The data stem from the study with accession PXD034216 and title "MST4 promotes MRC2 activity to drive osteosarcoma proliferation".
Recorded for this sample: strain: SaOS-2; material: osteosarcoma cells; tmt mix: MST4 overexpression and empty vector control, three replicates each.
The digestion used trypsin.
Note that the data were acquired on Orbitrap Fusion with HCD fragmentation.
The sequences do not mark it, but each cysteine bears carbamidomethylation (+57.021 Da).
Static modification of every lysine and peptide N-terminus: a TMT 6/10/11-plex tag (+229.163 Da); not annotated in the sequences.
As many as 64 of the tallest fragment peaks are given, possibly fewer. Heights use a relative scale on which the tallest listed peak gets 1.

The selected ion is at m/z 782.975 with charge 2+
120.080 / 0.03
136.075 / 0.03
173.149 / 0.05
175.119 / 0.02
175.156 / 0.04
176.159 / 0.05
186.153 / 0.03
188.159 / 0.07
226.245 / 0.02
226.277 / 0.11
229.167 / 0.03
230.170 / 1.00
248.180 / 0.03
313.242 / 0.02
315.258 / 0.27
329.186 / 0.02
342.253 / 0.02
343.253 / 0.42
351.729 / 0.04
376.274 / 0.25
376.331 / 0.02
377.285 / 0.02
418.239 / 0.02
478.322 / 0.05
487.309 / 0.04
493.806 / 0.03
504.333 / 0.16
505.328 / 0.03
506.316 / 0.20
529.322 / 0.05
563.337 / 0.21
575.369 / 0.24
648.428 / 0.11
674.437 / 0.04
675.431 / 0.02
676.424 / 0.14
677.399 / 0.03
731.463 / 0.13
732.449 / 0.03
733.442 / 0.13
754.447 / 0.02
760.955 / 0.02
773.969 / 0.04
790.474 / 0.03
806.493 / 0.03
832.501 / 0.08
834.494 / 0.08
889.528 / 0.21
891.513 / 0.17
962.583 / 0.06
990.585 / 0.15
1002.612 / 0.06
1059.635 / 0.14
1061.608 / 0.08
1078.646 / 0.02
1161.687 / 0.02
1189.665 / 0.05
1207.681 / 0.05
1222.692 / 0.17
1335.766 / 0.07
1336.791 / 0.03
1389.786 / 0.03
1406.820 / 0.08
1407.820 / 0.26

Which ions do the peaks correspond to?
376.274 y1 | 504.333 y2 | 575.369 y3 | 674.437 y4 | 731.463 y5 | 832.501 y6 | 889.528 y7 | 1002.612 y8 | 1059.635 y9 | 1222.692 y10 | 343.253 b1 | 506.316 b2 | 563.337 b3 | 676.424 b4 | 733.442 b5 | 834.494 b6 | 891.513 b7 | 990.585 b8 | 1061.608 b9 | 1189.665 b10 | 487.309 y2-NH3 | 315.258 a1 | 478.322 a2 | 648.428 a4 | 806.493 a6 | 962.583 a8 | 773.969 p-H2O^2 | 136.075 imm. Y | 230.170 intact tag

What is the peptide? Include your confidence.
LYGLGTGVAQK 0.99

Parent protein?
CCR4-NOT transcription complex subunit 8 (CNOT8, Q9UFF9), residues 259 to 269.

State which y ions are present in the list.
y1, y2, y3, y4, y5, y6, y7, y8, y9 and y10.